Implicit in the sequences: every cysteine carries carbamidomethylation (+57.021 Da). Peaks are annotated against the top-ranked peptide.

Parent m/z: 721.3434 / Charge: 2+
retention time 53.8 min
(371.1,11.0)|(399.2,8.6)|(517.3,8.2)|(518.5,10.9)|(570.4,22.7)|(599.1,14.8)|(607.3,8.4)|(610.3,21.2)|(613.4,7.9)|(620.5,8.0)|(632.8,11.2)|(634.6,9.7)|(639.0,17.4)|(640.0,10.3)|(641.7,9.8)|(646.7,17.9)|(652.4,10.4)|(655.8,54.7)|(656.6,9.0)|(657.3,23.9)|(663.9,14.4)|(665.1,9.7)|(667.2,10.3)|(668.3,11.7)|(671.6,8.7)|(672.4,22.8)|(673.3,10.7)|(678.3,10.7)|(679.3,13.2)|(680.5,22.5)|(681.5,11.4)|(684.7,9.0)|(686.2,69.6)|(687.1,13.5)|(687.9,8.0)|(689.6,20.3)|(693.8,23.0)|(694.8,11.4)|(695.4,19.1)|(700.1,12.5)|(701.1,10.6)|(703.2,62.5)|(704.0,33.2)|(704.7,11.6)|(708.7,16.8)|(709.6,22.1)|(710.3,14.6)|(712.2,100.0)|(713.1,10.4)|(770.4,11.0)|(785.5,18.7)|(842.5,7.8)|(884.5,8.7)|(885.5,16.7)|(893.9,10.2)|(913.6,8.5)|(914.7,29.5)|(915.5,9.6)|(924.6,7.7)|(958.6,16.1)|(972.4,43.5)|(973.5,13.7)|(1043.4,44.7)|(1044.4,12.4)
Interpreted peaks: b4 at 399.2, y5 at 570.4, b13(2+) or y13-H2O(2+) at 655.8, y6 at 657.3, b7 at 672.4, b7 M+1 at 673.3, precursor-H2O(2+) at 712.2, y7 at 770.4, b8 at 785.5, y8 at 885.5, y9 at 972.4, y9 M+1 at 973.5, y10 at 1043.4, y10 M+1 at 1044.4
Top candidate: LDAVASDLSGHDEL, 0.99
Modifications: none | Elemental formula: C60H96N16O25 | Explained intensity: 35% | Backbone bonds with an ion: 6 of 13 | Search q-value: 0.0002

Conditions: Only two runs are present: one labelled as a control and one labelled 'PDSSalt', probably a salt treatment or a different sample type. The proteins were cleaved with trypsin. Fragmentation technique: CID. Fragment m/z values are accurate only to about 0.5.